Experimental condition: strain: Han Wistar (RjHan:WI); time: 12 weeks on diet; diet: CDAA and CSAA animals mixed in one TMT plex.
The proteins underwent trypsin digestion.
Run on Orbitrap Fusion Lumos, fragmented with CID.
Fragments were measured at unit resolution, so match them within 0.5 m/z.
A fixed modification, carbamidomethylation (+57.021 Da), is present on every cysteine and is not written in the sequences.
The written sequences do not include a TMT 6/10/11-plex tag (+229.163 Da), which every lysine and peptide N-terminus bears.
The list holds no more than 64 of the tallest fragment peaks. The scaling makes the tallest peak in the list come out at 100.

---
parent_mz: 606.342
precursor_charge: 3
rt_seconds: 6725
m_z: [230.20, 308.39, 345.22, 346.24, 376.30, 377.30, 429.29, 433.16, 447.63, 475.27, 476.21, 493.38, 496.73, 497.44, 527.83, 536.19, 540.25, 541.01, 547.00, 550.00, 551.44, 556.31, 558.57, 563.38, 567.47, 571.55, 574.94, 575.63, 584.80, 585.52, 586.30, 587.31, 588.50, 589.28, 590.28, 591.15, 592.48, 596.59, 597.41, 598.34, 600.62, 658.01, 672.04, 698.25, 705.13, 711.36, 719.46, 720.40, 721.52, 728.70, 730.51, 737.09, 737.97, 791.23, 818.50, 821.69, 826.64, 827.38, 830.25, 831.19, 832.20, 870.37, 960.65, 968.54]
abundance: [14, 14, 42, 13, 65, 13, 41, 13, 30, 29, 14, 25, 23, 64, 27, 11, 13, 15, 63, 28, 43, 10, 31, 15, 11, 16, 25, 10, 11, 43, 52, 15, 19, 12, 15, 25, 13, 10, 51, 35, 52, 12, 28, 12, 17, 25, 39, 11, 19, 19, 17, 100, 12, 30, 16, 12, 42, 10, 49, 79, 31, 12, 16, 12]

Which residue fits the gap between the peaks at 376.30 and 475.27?
Observed difference: 98.97. Matching residue: valine (V). Residue mass: 99.07.

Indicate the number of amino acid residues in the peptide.
It has 11 residues.

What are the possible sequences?
DNRIEQLDEVK - secure

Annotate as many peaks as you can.
m/z 308.39: b3^2
m/z 345.22: b1
m/z 376.30: y1
m/z 377.30: y1 isotope
m/z 429.29: b5^2
m/z 475.27: y2
m/z 493.38: b6^2
m/z 541.01: b7-18^2
m/z 550.00: b7^2
m/z 600.62: p-18^3
m/z 672.04: b9^2
m/z 719.46: y4
m/z 720.40: y4 isotope
m/z 721.52: b10^2
m/z 737.09: y10^2
m/z 960.65: y6

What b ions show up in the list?
b1, b3, b5, b6, b7, b9 and b10.

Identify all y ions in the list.
y1, y2, y4, y6 and y10.

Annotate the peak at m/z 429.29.
At m/z 429.29 the ion is b5^2, which denotes the first 5 residues (DNRIE), charge 2+.